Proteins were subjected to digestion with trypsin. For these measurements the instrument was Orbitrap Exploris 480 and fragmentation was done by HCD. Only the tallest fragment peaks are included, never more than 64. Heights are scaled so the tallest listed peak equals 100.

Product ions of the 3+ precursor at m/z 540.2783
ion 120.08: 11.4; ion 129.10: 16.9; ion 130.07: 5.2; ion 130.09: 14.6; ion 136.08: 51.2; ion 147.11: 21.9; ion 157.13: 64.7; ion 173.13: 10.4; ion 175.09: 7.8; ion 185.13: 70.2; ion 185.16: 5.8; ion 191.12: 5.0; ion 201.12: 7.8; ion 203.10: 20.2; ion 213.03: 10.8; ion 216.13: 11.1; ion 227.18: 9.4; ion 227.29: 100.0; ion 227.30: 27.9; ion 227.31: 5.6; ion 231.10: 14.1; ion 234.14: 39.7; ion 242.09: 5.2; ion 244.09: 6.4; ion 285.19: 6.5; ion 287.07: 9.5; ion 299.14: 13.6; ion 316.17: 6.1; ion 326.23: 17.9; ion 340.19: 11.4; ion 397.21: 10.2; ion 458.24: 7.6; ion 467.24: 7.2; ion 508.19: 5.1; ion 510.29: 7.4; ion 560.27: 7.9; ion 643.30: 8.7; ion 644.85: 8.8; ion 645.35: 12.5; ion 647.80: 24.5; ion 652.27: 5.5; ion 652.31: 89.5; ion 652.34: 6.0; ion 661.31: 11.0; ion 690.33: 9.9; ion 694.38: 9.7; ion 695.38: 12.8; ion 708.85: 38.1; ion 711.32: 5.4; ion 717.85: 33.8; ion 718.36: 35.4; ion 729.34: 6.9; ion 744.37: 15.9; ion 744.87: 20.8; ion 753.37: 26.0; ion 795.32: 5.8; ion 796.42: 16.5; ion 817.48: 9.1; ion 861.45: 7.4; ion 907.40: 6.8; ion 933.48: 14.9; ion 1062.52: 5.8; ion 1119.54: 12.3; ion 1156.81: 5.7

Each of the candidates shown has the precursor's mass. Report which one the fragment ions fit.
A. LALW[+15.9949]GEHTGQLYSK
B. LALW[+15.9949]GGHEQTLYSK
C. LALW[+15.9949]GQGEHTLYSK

A - LALW[+15.9949]GEHTGQLYSK. In terms of matched b and y ions, the counts are 15 for A, 11 for B and 11 for C.

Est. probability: 0.90
Annotation:
y11-H2O²⁺	652.31
b2	185.13
a2	157.13
immonium Y	136.08
y2	234.14
y12-H2O²⁺	708.85
y12²⁺ isotope	718.36
y12²⁺	717.85
y13²⁺	753.37
y1	147.11
y13-H2O²⁺ isotope	744.87
y1-H2O	129.10
y7	796.42
y13-H2O²⁺	744.37
y8	933.48
y1-NH3	130.09
y6	695.38
y10	1119.54
y2-H2O	216.13
y11²⁺	661.31
y3	397.21
y10²⁺	560.27
y8-H2O²⁺	458.24
y4	510.29
y8²⁺	467.24
int LW[+15.9949]	316.17
y9	1062.52